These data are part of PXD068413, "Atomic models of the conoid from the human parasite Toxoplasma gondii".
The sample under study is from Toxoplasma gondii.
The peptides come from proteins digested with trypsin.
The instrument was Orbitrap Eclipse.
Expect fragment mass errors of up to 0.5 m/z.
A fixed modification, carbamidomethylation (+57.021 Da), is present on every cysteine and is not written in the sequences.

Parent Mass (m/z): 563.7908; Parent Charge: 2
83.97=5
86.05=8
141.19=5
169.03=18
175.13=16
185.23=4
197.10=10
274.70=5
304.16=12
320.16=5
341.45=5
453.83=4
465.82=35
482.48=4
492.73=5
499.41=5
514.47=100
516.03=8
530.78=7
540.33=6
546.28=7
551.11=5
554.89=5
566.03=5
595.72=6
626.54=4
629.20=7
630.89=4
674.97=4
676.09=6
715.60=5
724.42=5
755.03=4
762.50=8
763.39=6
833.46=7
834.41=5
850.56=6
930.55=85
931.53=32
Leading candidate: VPPASELEER
ID confidence: 99%
Mods: none
Monoisotopic mass: 1125.5666 Da
Backbone bonds with an ion: 7 of 9
Source protein: Uncharacterized protein (TGME49_257300, S8GBP5)
Protein positions: 77-86
Organism: Toxoplasma gondii
Order taken from the database: S5-E6, L7-E8
Ions assigned:
immonium L/I: 86.05
a2: 169.03
y1: 175.13
b2: 197.10
y2: 304.16
y8++: 465.82
y9++: 514.47
y4: 546.28
precursor-H2O++: 554.89
y6: 762.50
y7: 833.46
y7 M+1: 834.41
y8: 930.55
y8 M+1: 931.53